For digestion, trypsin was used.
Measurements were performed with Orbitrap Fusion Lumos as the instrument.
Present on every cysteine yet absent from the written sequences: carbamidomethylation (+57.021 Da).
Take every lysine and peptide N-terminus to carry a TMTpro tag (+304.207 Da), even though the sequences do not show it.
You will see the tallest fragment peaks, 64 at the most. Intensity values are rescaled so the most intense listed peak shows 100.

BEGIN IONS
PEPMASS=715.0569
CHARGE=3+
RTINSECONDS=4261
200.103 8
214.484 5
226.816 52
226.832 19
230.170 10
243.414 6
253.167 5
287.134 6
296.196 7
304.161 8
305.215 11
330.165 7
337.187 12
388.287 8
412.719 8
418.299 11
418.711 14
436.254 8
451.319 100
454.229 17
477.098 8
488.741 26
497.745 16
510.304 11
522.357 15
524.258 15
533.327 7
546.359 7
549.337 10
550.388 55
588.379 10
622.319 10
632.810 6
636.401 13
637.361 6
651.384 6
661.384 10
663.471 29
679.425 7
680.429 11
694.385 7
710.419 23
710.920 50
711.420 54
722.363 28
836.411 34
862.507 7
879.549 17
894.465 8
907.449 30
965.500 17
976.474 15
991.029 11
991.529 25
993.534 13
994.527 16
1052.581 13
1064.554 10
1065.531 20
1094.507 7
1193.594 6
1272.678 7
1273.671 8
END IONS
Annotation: 451.319 y(1), 550.388 y(2), 836.411 b(5), 907.449 b(6), 663.471 y(3), 1065.531 b(8), 879.549 y(5), 976.474 b(7)-H2O, 305.215 cleaved tag, 549.337 b(2), 436.254 b(1), 330.165 int. SEL, 287.134 int. SAQ
Candidate: MLS(fo)GDASAQASELVK - very likely, 85%
Calculated mass: 2142.1488 Da; Precursor error: +0.0 ppm; Share of listed intensity explained: 33%; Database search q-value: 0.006; Protein match: Electron transfer flavoprotein subunit beta (etfB, Q6MRQ2); Position in protein: 234-248; Taxon: Bdellovibrio bacteriovorus; Measured neutral mass: 2142.149 Da